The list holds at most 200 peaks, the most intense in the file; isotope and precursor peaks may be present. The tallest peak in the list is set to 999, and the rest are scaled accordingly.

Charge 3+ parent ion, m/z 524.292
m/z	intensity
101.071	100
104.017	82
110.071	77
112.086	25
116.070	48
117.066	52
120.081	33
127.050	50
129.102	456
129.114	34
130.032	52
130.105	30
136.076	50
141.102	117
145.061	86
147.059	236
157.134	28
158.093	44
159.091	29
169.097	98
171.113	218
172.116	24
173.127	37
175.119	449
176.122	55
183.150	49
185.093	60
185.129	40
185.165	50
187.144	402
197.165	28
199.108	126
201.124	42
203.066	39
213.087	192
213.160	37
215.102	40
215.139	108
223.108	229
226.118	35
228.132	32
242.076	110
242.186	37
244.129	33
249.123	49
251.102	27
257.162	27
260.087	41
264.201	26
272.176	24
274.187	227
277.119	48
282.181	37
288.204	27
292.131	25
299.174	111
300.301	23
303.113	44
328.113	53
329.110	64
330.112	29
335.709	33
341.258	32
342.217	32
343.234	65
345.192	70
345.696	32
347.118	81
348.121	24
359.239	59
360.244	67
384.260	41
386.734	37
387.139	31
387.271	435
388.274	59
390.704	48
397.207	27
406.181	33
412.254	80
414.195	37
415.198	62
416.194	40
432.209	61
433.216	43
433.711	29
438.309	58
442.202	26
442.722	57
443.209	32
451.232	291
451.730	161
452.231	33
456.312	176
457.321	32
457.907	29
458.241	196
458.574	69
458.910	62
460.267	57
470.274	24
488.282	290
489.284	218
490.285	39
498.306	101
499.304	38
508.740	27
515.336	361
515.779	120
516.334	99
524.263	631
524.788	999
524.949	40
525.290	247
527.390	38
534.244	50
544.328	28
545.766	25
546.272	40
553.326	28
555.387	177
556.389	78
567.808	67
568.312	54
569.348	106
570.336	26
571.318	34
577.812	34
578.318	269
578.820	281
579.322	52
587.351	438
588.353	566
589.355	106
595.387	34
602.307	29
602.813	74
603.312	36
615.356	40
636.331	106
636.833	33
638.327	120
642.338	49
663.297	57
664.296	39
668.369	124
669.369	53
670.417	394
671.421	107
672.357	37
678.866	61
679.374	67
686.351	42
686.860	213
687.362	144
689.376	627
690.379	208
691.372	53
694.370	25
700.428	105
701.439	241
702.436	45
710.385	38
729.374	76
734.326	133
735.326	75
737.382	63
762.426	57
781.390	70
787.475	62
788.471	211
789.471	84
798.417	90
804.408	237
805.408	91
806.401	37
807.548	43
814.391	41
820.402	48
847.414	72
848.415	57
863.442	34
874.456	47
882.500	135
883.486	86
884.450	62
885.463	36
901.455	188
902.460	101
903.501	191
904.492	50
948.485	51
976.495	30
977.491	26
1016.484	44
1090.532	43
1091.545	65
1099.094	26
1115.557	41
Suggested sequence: TLKLVDPDC(pam)QLVR
P(correct): 0.75
Other contenders: none
Peak assignments: imm(Q) 101.071 | imm(R-17) 112.086 | imm(R) 129.114 | y1-17 158.093 | y1 175.119 | y1 M+1 176.122 | a2 187.144 | b2 215.139 | y2-17 257.162 | y2 274.187 | DPD internal 328.113 | b6^2 335.709 | KLV internal 341.258 | b3 343.234 | y5^2 345.192 | y5^2 M+1 345.696 | y3 387.271 | y3 M+1 388.274 | C(pam)QL internal 416.194 | b4-18 438.309 | y7-17^2 442.722 | y7^2 451.232 | y7^2 M+1 451.730 | y7^2 M+2 452.231 | y4-17 498.306 | y8^2 508.740 | a5 527.390 | b5 555.387 | b5 M+1 556.389 | b6 670.417 | b6 M+1 671.421 | y11^2 678.866 | y5 689.376 | y5 M+1 690.379 | y6 804.408 | y6 M+1 805.408 | b8 882.500 | y7 901.455 | y7 M+1 902.460 | y8 1016.484 | y9 1115.557

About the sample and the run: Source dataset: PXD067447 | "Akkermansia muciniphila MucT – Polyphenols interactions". Sampled organism(s): Akkermansia muciniphila ATCC BAA-835. The sample: strain: MucT (ATCC BAA-835); material: cells; medium: basal medium; treatment: vehicle control; time: 21 h. Protease: trypsin. Fragmentation by HCD; spectra measured on Orbitrap Exploris 480.